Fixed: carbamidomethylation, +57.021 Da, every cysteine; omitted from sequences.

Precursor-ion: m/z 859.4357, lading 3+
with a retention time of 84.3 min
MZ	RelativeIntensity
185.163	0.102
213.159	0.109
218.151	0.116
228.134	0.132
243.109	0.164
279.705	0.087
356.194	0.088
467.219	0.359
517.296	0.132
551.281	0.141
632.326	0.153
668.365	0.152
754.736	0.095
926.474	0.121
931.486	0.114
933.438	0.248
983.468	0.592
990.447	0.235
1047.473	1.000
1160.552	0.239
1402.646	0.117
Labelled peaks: 218.15 (y2) | 517.30 (y5) | 632.33 (y6) | 933.44 (y9) | 467.22 (y9++) | 990.45 (y10) | 1047.47 (y11) | 1160.55 (y12) | 1402.65 (y14) | 668.37 (b7-H2O) | 228.13 (internal LN) | 243.11 (internal NQ) | 356.19 (internal LNQ)
Candidates:
1) LGSEVTVVEFLNQIGGPGM[+15.9949]DADIAK - high
PTMs: oxidation on M19
Intensity explained: 70%
Bonds covered: 8 of 24
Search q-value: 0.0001
Protein match: Dihydrolipoyl dehydrogenase (ASPBRDRAFT_195411, A0A1L9UMB4)
Measured neutral mass: 2575.285 Da

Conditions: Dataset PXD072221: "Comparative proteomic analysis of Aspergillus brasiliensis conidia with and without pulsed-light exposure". The sample was taken from Aspergillus brasiliensis CBS 101740. Conditions of this sample: strain: CBS 101740; material: conidia; treatment: untreated control; dose: 0 J/cm2. Digest: trypsin. The spectra were recorded on Q Exactive HF.